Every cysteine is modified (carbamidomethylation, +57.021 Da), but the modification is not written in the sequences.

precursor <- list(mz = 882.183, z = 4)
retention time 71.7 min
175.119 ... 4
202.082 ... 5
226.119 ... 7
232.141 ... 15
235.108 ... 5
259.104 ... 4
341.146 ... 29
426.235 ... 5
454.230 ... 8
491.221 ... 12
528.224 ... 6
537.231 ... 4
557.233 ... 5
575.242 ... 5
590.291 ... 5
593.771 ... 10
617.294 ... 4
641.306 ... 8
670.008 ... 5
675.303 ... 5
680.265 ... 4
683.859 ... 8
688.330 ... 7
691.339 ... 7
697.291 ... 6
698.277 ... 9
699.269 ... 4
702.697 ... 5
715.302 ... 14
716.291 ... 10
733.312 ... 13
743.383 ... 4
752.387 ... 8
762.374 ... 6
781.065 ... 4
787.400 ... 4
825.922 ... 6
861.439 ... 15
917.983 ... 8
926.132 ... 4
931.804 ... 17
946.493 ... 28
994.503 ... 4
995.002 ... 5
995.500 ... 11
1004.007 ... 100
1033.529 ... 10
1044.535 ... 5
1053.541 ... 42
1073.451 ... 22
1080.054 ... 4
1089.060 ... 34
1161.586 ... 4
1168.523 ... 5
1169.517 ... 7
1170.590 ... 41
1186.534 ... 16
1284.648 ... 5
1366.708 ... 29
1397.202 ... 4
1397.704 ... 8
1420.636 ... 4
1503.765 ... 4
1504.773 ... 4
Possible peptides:
1. SNGTNTSAPQDIYAVN[+0.9840]GIAFHPVHGTLATVGSDGR, confident
Modified residues: deamidation on N16; Formula: C151H233N45O53; Monoisotopic mass: 3524.6920 Da; Share of listed intensity explained: 89%; Species: Cricetulus griseus; Order not shown by the fragments: S1-N2, T4-T6, S7-A8, P9-Q10, P22-V23, G25-L27, G31-D33
Peak assignments: y20²⁺ (1004.007) | y21²⁺ (1053.541) | y12 (1170.590) | y22²⁺ (1089.060) | y14 (1366.708) | internal-PQD (341.146) | y19²⁺ (946.493) | b11 (1073.451) | y27³⁺ (931.804) | b12 (1186.534) | y2 (232.141) | y17²⁺ (861.439) | b8-H2O (715.302) | b8 (733.312) | y5 (491.221) | y20-NH3²⁺ (995.500) | y11 (1033.529) | b8-NH3 (716.291) | y15²⁺ (752.387) | internal-PQDI (454.230) | y14²⁺ (683.859) | y27²⁺ 13C (1397.704) | y18²⁺ (917.983) | b12-NH3 (1169.517) | internal-PQ (226.119) | y7 (691.339) | internal-PQDIYA (688.330) | y8 (762.374) | y16²⁺ (825.922) | y21³⁺ (702.697) | internal-YA (235.108) | y20-H2O²⁺ (995.002) | b6-H2O (557.233) | b6 (575.242) | y25²⁺ (1284.648) | y6 (590.291) | y21-H2O²⁺ (1044.535) | b2 (202.082) | b12-H2O (1168.523) | internal-PQDIY (617.294) | y23-H2O²⁺ (1161.586) | y15-H2O²⁺ (743.383) | y1 (175.119) | y15 13C (1504.773) | y15 (1503.765) | y27²⁺ (1397.202) | y22-H2O²⁺ (1080.054) | b14 (1420.636) | b3 (259.104)

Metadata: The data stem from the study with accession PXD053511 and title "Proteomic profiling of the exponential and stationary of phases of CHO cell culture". The sample originates from Cricetulus griseus. Sample details: strain: CHO-K1GS (non-antibody producing); material: cell pellet; medium: CD FortiCHO with 4 mM L-glutamine; treatment: cycloheximide before harvest; dose: 100 µg/ml for 5 min; time: 96 h (exponential phase). The proteins were cleaved with trypsin. Data were collected with HCD fragmentation on Orbitrap Eclipse.